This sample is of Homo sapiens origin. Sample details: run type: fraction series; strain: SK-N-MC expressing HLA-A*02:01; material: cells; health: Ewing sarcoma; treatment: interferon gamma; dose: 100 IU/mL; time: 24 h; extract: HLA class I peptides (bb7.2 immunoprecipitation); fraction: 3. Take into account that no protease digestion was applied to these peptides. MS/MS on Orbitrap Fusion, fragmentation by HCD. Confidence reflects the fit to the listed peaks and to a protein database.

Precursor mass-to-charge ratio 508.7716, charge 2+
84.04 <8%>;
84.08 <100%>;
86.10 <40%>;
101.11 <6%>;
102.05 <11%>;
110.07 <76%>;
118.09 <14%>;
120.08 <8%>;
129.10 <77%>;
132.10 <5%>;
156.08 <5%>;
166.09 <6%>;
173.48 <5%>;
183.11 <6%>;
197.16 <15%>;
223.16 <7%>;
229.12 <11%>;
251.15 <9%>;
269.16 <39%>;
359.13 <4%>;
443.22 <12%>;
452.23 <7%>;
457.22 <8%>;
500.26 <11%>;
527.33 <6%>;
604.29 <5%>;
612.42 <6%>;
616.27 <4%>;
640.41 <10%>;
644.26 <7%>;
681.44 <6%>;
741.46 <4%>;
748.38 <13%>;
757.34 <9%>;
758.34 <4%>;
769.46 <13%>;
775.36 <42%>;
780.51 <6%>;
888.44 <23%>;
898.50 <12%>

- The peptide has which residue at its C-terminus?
  Leucine or isoleucine, L/I.

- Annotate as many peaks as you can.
  imm. K-NH3	84.08
imm. L/I	86.10
a1	101.11
imm. H	110.07
imm. F	120.08
y1	132.10
y4²⁺	229.12
y2-H2O	251.15
y2	269.16
b8²⁺	443.22
y4	457.22
prec-NH3²⁺	500.26
y5	604.29
b7	748.38
y7	775.36
y8	888.44

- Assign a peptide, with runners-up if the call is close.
  KIGNFGMHL
Posterior probability: 99%

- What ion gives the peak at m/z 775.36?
  The identity of the m/z 775.36 peak is y7: the last 7 residues (GNFGMHL), charge 1+.

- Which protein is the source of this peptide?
  TNF receptor-associated factor 6 (TRAF6, Q9Y4K3), residues 356 to 364.

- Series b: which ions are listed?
  b7 and b8.